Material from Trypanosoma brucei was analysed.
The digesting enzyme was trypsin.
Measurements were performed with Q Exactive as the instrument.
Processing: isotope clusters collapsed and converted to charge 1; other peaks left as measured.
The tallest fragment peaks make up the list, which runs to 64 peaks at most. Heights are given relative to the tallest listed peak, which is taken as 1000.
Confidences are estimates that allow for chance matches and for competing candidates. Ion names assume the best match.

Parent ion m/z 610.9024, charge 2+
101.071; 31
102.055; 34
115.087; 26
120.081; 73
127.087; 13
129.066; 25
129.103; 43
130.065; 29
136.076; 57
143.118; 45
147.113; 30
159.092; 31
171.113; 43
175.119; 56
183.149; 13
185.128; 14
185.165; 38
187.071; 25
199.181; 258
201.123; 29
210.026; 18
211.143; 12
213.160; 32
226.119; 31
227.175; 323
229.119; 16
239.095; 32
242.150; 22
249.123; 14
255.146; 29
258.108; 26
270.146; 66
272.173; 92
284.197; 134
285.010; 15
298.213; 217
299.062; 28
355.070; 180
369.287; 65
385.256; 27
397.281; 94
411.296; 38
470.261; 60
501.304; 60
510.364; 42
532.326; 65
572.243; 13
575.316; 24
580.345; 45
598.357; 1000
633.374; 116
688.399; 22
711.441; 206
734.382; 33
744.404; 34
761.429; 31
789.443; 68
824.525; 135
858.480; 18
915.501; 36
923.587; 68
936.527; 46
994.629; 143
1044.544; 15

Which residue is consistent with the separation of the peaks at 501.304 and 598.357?
It works out to 97.053, which fits proline (P) (residue mass 97.053).

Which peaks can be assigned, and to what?
147.113 [y1] | 501.304 [y5] | 598.357 [y6] | 711.441 [y7] | 824.525 [y8] | 923.587 [y9] | 994.629 [y10] | 227.175 [b2] | 298.213 [b3] | 397.281 [b4] | 510.364 [b5] | 129.103 [y1-18] | 580.345 [y6-18] | 199.181 [a2] | 369.287 [a4] | 143.118 [AV-28 internal] | 171.113 [AV internal] | 183.149 [IP-28 internal] | 185.128 [LA internal] | 185.165 [VL-28 internal] | 211.143 [IP internal] | 213.160 [VL internal] | 284.197 [LAV internal]

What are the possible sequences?
1. LLAVLIPPLGSK	almost certain, 99%